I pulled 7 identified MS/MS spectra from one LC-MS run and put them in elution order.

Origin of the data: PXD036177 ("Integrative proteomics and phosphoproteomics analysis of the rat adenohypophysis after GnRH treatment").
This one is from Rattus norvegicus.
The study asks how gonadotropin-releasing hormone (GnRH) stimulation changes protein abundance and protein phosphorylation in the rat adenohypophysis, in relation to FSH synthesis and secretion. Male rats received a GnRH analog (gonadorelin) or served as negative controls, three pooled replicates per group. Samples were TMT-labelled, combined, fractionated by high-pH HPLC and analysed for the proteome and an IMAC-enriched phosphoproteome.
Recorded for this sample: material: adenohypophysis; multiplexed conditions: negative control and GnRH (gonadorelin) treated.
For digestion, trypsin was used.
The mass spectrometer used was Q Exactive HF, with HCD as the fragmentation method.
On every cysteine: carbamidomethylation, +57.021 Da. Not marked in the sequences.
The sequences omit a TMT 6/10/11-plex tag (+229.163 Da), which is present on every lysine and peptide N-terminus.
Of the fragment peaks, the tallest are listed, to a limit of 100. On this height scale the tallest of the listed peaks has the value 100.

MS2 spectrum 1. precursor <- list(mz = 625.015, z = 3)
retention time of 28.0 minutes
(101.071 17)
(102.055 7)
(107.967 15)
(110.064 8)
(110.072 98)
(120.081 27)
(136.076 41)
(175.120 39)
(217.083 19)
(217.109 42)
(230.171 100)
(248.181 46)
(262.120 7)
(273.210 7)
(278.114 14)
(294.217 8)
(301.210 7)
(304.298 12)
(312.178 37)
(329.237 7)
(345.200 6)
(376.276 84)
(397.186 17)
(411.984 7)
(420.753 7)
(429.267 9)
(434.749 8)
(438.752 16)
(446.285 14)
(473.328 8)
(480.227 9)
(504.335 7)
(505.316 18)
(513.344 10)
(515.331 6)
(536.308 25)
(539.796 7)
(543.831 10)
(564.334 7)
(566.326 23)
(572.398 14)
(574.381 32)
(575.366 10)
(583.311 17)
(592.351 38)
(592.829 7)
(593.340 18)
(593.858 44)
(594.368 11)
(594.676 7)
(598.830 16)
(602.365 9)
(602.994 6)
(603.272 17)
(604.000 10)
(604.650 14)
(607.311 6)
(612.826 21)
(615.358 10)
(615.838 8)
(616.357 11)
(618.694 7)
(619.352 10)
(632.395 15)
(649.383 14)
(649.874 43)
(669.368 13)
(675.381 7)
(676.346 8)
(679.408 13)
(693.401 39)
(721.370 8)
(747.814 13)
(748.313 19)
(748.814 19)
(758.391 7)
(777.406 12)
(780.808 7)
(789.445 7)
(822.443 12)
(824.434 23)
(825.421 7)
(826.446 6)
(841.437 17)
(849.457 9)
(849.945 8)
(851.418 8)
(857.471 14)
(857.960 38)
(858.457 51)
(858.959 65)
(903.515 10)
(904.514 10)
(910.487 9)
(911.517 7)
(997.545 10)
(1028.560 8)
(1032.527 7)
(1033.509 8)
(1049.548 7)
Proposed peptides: {"KCESGGFICK": "fairly high"}
Formula: C73[13C]12H140N17[15N]3O22S2; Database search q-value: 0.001; Taxon: Rattus norvegicus
Matched peaks:
imm(E): 102.06
imm(F): 120.08
intact tag: 230.17
b1(2+): 294.22
y1: 376.28
b3(2+): 438.75
y2: 536.31
b7(2+): 612.83
y3: 649.38
b8(2+): 669.37
y6: 910.49
y7: 997.55

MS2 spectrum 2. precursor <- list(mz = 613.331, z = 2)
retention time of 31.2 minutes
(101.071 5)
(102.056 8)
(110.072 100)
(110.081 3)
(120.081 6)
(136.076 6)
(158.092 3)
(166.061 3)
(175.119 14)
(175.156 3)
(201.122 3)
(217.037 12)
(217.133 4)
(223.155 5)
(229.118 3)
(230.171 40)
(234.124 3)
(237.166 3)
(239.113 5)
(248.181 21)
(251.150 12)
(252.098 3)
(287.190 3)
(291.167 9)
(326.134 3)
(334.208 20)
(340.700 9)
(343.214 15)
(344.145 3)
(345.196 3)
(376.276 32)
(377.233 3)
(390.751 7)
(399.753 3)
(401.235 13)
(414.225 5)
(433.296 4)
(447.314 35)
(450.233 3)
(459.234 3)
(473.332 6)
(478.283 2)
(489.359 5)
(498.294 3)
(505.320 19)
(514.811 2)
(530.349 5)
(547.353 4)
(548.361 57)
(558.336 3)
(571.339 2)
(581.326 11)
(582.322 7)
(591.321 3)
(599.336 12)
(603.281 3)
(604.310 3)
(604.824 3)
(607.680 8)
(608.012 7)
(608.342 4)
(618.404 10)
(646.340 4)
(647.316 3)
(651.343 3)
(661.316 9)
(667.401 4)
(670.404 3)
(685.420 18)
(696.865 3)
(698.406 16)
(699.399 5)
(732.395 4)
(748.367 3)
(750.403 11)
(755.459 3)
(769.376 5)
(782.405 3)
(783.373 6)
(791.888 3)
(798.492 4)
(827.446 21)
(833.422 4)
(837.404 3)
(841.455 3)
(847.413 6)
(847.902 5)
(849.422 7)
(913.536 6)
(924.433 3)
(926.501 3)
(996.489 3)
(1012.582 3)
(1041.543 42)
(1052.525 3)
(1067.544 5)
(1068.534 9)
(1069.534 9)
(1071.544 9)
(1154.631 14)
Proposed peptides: {"FTGSQPFGR": "fairly high"}
Formula: C53[13C]4H85N14[15N]O15; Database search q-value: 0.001; Taxon: Rattus norvegicus
Matched peaks:
imm(Q): 101.07
imm(F): 120.08
y1-NH3: 158.09
y1: 175.12
intact tag: 230.17
b1: 377.23
y4-NH3: 459.23
b2: 478.28
y5: 604.31
parent-NH3(2+): 604.82
b5-H2O: 732.40
y7: 748.37
b5: 750.40
y8: 849.42

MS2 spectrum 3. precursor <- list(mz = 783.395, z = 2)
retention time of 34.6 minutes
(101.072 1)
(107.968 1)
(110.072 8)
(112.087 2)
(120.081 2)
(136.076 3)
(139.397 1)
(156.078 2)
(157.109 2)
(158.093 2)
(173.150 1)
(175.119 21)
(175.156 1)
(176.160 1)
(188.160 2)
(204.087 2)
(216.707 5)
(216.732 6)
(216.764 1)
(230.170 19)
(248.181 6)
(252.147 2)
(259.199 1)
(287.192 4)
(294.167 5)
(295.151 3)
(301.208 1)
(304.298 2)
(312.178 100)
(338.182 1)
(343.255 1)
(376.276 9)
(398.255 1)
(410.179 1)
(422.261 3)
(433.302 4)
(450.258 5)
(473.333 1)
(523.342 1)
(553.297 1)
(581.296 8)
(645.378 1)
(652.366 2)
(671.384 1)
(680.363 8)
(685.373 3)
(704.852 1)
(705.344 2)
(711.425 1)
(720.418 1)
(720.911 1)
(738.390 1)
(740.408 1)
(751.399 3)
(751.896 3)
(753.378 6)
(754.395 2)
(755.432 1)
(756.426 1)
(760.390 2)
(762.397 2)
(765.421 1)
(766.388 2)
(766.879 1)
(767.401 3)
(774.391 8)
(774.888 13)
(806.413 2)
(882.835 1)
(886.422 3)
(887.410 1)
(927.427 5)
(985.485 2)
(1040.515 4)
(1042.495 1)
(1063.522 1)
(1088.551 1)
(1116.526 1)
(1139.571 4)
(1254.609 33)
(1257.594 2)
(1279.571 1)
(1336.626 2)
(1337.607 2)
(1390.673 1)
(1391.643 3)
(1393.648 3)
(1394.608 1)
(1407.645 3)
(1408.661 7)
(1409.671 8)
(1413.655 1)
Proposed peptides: {"GYMVSCLVDHR": "high"}
Formula: C64[13C]4H109N18[15N]O19S2; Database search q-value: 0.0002; Taxon: Rattus norvegicus
Matched peaks:
imm(H): 110.07
imm(R-NH3): 112.09
imm(Y): 136.08
y1-H2O: 157.11
y1-NH3: 158.09
y1: 175.12
intact tag: 230.17
a1: 259.20
b1: 287.19
y2-H2O: 294.17
y2-NH3: 295.15
y2: 312.18
y3-NH3: 410.18
a2: 422.26
b2: 450.26
a3: 553.30
b3: 581.30
a4: 652.37
b4: 680.36
b5: 767.40
parent-H2O(2+): 774.39
parent-NH3(2+): 774.89
y7: 886.42
b6: 927.43
y8: 985.49
b7: 1040.52
y9: 1116.53
b8: 1139.57
b9: 1254.61

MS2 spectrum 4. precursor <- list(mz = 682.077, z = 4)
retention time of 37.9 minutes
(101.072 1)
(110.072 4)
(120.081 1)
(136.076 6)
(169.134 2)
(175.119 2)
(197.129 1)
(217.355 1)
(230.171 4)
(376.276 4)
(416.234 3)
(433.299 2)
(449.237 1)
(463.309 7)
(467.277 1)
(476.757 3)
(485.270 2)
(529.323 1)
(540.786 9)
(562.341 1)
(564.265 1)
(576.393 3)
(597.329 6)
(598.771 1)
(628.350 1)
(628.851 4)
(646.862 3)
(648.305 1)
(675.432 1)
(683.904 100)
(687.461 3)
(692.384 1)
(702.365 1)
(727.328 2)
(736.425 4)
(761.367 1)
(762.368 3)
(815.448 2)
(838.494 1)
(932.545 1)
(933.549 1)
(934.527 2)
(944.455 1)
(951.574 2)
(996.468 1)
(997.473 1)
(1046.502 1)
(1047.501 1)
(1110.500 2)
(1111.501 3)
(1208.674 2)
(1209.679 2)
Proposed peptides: {"DHMVTMHDVLDAQYLYDHHR": "fairly high"}
Formula: C116[13C]4H178N33[15N]O35S2; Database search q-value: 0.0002; Taxon: Rattus norvegicus
Matched peaks:
imm(Q): 101.07
imm(H): 110.07
imm(Y): 136.08
y1: 175.12
intact tag: 230.17
y3: 449.24
y4: 564.27
b8(2+): 598.77
b9(2+): 648.31
y5: 727.33
b11(2+): 762.37
b6: 944.46
Likely co-fragmented peptide: EM(ox)GPTYADPVCLSK (3+), giving y1 376.28, y2 463.31, y3 576.39, y4 736.43, b5 761.37, y6 932.55, b8 1110.50

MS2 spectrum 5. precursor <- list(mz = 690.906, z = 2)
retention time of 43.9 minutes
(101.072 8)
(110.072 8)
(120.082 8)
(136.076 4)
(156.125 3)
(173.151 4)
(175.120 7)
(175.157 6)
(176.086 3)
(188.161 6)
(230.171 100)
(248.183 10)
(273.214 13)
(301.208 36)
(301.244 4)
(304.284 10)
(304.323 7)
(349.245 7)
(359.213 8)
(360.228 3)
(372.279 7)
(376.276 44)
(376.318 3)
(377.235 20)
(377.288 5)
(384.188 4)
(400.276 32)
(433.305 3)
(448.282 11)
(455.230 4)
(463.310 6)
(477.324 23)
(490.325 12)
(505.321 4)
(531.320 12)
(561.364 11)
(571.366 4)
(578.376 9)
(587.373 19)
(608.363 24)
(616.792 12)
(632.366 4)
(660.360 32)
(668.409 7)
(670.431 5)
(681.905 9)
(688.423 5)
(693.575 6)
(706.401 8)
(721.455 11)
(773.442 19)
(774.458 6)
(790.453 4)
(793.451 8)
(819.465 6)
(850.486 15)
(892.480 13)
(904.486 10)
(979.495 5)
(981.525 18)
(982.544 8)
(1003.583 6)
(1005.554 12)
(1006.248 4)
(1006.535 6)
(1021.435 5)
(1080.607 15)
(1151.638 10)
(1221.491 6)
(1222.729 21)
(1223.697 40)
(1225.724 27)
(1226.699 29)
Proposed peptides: {"AVMEIMTK": "high"}
Formula: C55[13C]8H111N11[15N]2O16S2; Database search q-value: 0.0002; Taxon: Rattus norvegicus
Matched peaks:
intact tag: 230.17
a1: 273.21
b1: 301.21
a2: 372.28
y1: 376.28
b2: 400.28
y2: 477.32
b3: 531.32
y3: 608.36
a4: 632.37
b4: 660.36
parent-H2O(2+): 681.91
y4: 721.46
b5: 773.44
y5: 850.49
b6: 904.49
y6: 981.53
y7: 1080.61

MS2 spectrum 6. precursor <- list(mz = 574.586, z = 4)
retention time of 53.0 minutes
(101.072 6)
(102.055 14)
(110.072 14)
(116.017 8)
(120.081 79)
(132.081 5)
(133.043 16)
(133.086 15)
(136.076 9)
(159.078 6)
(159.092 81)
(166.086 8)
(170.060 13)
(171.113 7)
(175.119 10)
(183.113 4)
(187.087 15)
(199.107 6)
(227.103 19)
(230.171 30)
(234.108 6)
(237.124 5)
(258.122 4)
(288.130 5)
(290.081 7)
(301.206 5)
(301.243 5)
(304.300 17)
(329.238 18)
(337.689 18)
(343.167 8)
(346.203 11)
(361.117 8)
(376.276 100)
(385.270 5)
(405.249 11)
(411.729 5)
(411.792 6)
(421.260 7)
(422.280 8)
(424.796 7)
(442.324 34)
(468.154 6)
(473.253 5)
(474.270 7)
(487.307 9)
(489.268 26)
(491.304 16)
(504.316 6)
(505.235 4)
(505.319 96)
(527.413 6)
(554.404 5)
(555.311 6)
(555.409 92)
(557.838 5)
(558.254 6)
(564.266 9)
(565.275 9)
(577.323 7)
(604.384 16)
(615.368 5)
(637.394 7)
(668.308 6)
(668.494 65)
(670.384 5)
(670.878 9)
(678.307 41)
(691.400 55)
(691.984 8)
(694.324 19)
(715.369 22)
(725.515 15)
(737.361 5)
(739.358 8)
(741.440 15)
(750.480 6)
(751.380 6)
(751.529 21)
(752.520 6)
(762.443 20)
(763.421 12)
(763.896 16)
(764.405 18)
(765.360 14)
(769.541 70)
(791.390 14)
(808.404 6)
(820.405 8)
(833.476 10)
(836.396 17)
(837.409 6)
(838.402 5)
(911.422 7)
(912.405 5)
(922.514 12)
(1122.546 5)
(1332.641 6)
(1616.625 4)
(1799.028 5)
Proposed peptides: {"VILITPPPLCEAAWEK": "high"}
Formula: C102[13C]8H177N21[15N]2O27S; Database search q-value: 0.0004; Taxon: Rattus norvegicus
Matched peaks:
imm(E): 102.06
imm(C(cam)): 133.04
imm(W): 159.09
int. TP-CO: 171.11
int. TP: 199.11
intact tag: 230.17
int. AW: 258.12
int. CE: 290.08
a1: 301.24
b1: 329.24
y3-NH3(2+): 337.69
y3(2+): 346.20
int. CEA: 361.12
y1: 376.28
int. PPPL: 405.25
b2: 442.32
y6-NH3(2+): 473.25
y2-H2O: 487.31
y2: 505.32
a3: 527.41
b3: 555.41
int. PPLCEA: 668.31
b4: 668.49
y3: 691.40
int. PPPLCE: 694.32
y10(2+): 715.37
b5-H2O: 751.53
y4: 762.44
y11(2+): 763.90
b5: 769.54
y5: 833.48
y7: 1122.55

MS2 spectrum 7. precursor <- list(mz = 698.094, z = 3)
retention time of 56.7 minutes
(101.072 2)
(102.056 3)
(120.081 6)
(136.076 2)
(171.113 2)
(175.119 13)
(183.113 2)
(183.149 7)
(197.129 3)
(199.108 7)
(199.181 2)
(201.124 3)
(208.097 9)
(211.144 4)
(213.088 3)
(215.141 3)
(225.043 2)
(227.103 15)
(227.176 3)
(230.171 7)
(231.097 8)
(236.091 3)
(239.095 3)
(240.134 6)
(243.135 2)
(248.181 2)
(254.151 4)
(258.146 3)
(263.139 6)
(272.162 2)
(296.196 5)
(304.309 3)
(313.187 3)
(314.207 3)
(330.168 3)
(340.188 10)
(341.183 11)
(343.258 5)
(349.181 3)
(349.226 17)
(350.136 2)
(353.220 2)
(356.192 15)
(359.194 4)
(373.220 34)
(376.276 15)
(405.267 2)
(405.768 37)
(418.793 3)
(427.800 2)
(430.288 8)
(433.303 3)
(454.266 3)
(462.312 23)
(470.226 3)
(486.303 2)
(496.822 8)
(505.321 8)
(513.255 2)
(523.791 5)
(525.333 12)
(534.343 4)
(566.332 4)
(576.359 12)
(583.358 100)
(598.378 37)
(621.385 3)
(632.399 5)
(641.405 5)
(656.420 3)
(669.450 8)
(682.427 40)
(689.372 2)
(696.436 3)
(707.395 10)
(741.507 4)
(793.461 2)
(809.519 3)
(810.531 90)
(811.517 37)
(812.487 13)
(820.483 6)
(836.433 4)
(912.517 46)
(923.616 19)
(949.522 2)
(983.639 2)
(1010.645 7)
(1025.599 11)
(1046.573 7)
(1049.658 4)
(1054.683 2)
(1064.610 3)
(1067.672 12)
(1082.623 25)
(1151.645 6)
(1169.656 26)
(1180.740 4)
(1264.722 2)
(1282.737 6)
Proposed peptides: {"LSPAVLLSGLTEVPIPTR": "high"}
Formula: C93[13C]4H167N22[15N]O27; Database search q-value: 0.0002; Taxon: Rattus norvegicus
Matched peaks:
imm(E): 102.06
int. AV: 171.11
y1: 175.12
int. LS-H2O: 183.11
int. PI-CO: 183.15
int. VP: 197.13
int. PT: 199.11
int. LL-CO: 199.18
int. LS: 201.12
int. PI: 211.14
int. TE-H2O: 213.09
int. LT: 215.14
int. LL: 227.18
intact tag: 230.17
int. TE: 231.10
int. LSG-H2O: 240.13
int. GLT-H2O: 254.15
int. LSG: 258.15
int. GLT: 272.16
int. LLS-H2O: 296.20
int. LLS: 314.21
int. TEV: 330.17
b1: 343.26
y3-NH3: 356.19
int. SGLT: 359.19
y3: 373.22
b2: 430.29
y4: 486.30
y5-NH3: 566.33
y5: 583.36
b4: 598.38
y6: 682.43
y7-H2O: 793.46
b6: 810.53
y8: 912.52
b7: 923.62
b8: 1010.65
y9: 1025.60
b9-H2O: 1049.66
y10-H2O: 1064.61
b9: 1067.67
y10: 1082.62
y11-H2O: 1151.65
y11: 1169.66
y12-H2O: 1264.72
y12: 1282.74